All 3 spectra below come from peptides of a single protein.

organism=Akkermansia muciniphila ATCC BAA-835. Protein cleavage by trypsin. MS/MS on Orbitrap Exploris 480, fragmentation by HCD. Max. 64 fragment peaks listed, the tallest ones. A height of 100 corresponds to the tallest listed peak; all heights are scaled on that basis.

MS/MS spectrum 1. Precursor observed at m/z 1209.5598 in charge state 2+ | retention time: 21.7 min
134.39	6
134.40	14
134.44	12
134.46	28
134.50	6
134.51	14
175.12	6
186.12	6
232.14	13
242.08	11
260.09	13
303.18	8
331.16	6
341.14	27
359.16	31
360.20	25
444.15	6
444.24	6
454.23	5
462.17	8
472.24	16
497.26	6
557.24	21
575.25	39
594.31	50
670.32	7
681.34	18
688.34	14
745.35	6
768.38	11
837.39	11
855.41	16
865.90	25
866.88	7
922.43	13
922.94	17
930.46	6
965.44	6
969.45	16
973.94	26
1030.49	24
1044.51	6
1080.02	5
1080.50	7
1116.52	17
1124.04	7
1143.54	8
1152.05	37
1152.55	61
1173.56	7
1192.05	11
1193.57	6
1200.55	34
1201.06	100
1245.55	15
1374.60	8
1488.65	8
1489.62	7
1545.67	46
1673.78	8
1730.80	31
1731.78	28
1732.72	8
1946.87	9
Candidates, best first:
  DGSVICIGKGNEEFNSSSPHGAGR	99%
Peaks accounted for: 1201.06: precursor-NH3++ | 1152.55: y23++ M+1 | 594.31: y6+ | 1545.67: y15+ | 575.25: b6+ | 1152.05: y23++ | 1200.55: precursor-H2O++ | 359.16: b4+ | 1730.80: y17+ | 341.14: b4-H2O+ | 973.94: y19++ | 360.20: y4+ | 865.90: y17++ | 1030.49: y20++ | 557.24: b6-H2O+ | 681.34: y7+ | 922.94: y18++ M+1 | 1116.52: y11+ | 472.24: b5+ | 969.45: y10+ | 855.41: y9+ | 1245.55: y12+ | 688.34: b7+ | 260.09: b3+ | 922.43: y18++ | 232.14: y2+ | 837.39: y16++ | 768.38: y8+ | 242.08: b3-H2O+ | 1946.87: y19+ | 1488.65: y14+ | 1374.60: y13+ | 1673.78: y16+ | 1143.54: y23-NH3++ | 303.18: y3+ | 670.32: b7-H2O+ | 1173.56: b12+ | 444.24: a5+ | 745.35: b8+ | 497.26: y5+ | 175.12: y1+ | 930.46: b10+ | 331.16: a4+ | 1044.51: b11+ | 965.44: y19-NH3++ | 186.12: internal GK | 1080.02: y21++ | 454.23: b5-H2O+

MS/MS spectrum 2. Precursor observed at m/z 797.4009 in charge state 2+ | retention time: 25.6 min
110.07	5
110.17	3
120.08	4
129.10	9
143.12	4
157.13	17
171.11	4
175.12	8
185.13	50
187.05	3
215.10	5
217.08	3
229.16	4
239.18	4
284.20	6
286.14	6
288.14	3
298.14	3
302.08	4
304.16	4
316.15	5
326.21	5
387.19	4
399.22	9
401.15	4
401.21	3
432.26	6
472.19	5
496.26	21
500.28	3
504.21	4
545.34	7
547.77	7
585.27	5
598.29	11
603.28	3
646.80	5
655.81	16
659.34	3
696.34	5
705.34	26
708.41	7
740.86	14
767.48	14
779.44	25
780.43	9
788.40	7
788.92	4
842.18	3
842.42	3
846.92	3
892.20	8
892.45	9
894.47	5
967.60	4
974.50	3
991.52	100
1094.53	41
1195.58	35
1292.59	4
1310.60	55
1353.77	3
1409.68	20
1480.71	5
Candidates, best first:
  IAVDTCPDAYLKER	99%
Peaks accounted for: 991.52: y8+ | 1310.60: y11+ | 185.13: b2+ | 1094.53: y9+ | 1195.58: y10+ | 705.34: y12++ | 779.44: y6+ | 496.26: y8++ | 1409.68: y12+ | 157.13: a2+ | 655.81: y11++ | 740.86: y13++ | 598.29: y10++ | 399.22: b4+ | 175.12: y1+ | 547.77: y9++ | 708.41: y5+ | 545.34: y4+ | 788.40: precursor-H2O++ | 286.14: internal AVD | 284.20: b3+ | 432.26: y3+ | 894.47: y7+ | 696.34: y12-H2O++ | 316.15: internal VDT | 1480.71: y13+ | 646.80: y11-H2O++ | 215.10: internal VD | 585.27: b6-H2O+ | 143.12: internal AV-CO | 171.11: internal AV | 304.16: y2+ | 1292.59: y11-H2O+ | 387.19: internal AVDT | 217.08: internal DT | 974.50: y8-NH3+ | 500.28: b5+ | 603.28: b6+ | 298.14: internal VDT-H2O

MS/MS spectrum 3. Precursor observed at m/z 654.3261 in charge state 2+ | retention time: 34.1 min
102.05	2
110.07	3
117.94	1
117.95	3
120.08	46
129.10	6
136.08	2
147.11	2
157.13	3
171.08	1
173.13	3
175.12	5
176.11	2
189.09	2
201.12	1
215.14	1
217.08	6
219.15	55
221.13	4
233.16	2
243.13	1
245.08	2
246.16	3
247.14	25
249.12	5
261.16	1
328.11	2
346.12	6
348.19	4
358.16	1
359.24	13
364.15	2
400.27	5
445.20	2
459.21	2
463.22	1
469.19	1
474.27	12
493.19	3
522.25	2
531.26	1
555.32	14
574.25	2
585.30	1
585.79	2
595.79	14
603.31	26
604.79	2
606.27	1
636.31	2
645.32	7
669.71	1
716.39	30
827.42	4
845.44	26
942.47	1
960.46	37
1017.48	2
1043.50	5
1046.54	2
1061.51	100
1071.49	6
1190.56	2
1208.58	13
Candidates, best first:
  VFTDELEDLAR	99%
Peaks accounted for: 1061.51: y9+ | 219.15: a2+ | 120.08: imm F | 960.46: y8+ | 716.39: y6+ | 845.44: y7+ | 603.31: y5+ | 247.14: b2+ | 595.79: y10-H2O++ | 1208.58: y10+ | 359.24: y3+ | 474.27: y4+ | 645.32: precursor-H2O++ | 346.12: internal TDE | 217.08: internal TD | 175.12: y1+ | 249.12: internal FT | 1043.50: y9-H2O+ | 221.13: internal FT-CO | 827.42: y7-H2O+ | 348.19: b3+ | 246.16: y2+ | 493.19: internal FTDE | 245.08: internal DE | 1190.56: y10-H2O+ | 522.25: y9-H2O++ | 364.15: internal FTD | 189.09: internal TD-CO | 328.11: internal TDE-H2O | 604.79: y10++ | 459.21: internal TDEL | 102.05: imm E | 574.25: b5-H2O+ | 358.16: internal DEL | 243.13: internal EL | 531.26: y9++ | 585.30: y5-H2O+ | 215.14: internal EL-CO | 463.22: b4+

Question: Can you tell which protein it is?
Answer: 3'-phosphate/5'-hydroxy nucleic acid ligase (Amuc_0909, B2UQK6).

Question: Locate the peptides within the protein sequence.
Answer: VFTDELEDLAR (13-23), IAVDTCPDAYLKER (184-197), DGSVICIGKGNEEFNSSSPHGAGR (278-301).

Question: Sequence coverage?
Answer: 13% (49 of 371 residues).